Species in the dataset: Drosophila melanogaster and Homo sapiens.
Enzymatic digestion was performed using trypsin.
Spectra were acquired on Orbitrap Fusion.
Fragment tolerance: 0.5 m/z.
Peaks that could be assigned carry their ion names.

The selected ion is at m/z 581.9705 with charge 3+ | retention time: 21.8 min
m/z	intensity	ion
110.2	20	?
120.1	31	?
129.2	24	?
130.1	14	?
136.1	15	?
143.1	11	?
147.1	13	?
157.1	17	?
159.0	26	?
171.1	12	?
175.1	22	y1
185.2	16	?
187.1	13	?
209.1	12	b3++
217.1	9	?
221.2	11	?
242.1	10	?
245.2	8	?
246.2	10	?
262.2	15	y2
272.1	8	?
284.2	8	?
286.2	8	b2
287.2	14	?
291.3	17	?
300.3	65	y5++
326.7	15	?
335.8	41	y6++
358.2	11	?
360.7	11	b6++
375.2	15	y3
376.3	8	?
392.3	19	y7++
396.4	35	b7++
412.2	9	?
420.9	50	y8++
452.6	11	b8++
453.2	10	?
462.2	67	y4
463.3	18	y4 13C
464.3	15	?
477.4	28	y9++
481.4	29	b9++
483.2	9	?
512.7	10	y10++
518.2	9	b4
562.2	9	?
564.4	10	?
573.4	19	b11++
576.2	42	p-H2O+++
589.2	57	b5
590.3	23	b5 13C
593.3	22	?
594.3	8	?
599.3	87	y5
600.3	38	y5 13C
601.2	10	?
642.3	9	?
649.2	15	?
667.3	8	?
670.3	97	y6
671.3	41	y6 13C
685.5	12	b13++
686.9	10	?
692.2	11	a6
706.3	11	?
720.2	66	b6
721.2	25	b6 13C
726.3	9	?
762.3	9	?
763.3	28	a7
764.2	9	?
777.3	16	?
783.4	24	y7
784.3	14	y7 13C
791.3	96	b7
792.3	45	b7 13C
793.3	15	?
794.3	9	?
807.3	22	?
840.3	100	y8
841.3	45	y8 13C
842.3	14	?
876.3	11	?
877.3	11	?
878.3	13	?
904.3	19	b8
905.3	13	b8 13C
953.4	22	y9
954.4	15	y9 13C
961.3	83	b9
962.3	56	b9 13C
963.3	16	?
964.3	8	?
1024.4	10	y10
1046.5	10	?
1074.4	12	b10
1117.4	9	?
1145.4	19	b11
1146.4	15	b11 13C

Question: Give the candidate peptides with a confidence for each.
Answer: REMTAMALGLAHSLSR - 0.99

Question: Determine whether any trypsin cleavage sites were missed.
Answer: Yes, 1; the enzyme did not cut after R1.

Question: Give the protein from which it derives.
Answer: Nucleolar protein 58 (nop5, Q9VM69, Drosophila melanogaster), residues 134 to 149; number of other genes with the same peptide: 1.